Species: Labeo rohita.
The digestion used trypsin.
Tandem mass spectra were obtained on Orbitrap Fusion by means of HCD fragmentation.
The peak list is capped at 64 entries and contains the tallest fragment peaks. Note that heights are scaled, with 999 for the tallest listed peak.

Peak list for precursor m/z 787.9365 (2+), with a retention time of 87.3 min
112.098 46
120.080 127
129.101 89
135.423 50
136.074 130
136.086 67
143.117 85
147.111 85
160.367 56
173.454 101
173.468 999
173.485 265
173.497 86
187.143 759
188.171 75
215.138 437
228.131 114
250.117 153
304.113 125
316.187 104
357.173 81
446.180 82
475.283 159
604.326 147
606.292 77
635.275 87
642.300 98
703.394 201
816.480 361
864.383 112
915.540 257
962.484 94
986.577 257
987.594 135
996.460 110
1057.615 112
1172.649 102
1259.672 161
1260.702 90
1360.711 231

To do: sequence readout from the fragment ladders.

The 2+ precursor at m/z 787.9365 corresponds to a neutral mass of 1573.858 Da.

y series, C-terminal end first, starting from the mass of water plus a proton (19.018):
y1 147.111: +128.093 = K
y ion 475.283: +328.172 = residues not identified by this step
y ion 604.326: +129.043 = E
y ion 703.394: +99.068 = V
y ion 816.480: +113.086 = L/I
y ion 915.540: +99.060 = V
y ion 986.577: +71.037 = A
y ion 1057.615: +71.038 = A
y ion 1172.649: +115.034 = D
y ion 1259.672: +87.023 = S
y ion 1360.711: +101.039 = T
The whole peptide (MH+) lies 214.15 above the last y ion, matching residues not identified by this step

b series from the N-terminal end, starting value H+ (1.007):
b2 215.138: +214.131 = a gap (could be L/I + T, in either order)
b3 316.187: +101.049 = T

From these steps alone: [214.131 Da]TSDAAVLVE[328.172 Da]K. Mass does not tell L from I, so L stands for either.

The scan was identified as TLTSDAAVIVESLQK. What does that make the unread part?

Gap 214.131 -> TL (214.132)
Gap 328.172 -> SLQ (328.175)
Peptide mass: 1573.856 Da (calculated).

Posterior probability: 99%
Ions assigned:
y(1)-H2O: 129.101
y(1): 147.111
a(2): 187.143
b(2): 215.138
internal-TSD: 304.113
b(3): 316.187
internal-DAAV: 357.173
y(4): 475.283
y(5): 604.326
b(7)-H2O: 642.300
y(6): 703.394
y(7): 816.480
y(8): 915.540
y(9): 986.577
y(10): 1057.615
y(11): 1172.649
y(12): 1259.672
y(13): 1360.711